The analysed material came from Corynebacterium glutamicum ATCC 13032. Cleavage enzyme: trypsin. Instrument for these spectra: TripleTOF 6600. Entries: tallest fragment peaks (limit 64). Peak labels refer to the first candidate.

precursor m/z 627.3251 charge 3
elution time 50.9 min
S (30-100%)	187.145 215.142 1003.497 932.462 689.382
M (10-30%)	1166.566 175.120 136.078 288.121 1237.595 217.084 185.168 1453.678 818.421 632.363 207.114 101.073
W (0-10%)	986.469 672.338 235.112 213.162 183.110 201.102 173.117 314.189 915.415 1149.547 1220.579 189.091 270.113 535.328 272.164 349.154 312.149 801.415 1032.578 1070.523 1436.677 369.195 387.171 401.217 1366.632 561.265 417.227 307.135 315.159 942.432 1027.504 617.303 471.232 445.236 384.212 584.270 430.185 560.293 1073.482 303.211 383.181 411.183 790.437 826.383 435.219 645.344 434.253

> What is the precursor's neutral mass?
First m/z − 1.00728, then × 3: 1878.953 Da.

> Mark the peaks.
136.078 imm. Y, 175.120 y1+, 187.145 a2+, 213.162 int LV, 215.142 b2+, 217.084 int SE, 288.121 int SEA, 303.211 y2+, 349.154 int YAN, 387.171 int GPTM, 417.227 y3-NH3+, 434.253 y3+, 632.363 y5+, 672.338 y6-NH3+, 689.382 y6+, 818.421 y7+, 932.462 y8+, 986.469 y9-NH3+, 1003.497 y9+, 1149.547 y10-NH3+, 1166.566 y10+, 1220.579 y11-NH3+, 1237.595 y11+, 1366.632 y12+, 1453.678 y13+

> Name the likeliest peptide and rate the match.
TLVISEAYANEGPTMKR, probability 0.99

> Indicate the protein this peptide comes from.
Large ribosomal subunit protein uL22 (rplV, Q8NT02), residues 73 to 89.

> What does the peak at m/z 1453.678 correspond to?
The annotation at m/z 1453.678 is y13+, which stands for the last 13 residues (SEAYANEGPTMKR), charge 1+.

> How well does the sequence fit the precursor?
Theoretical m/z = 627.3243, thus error = +1.3 ppm.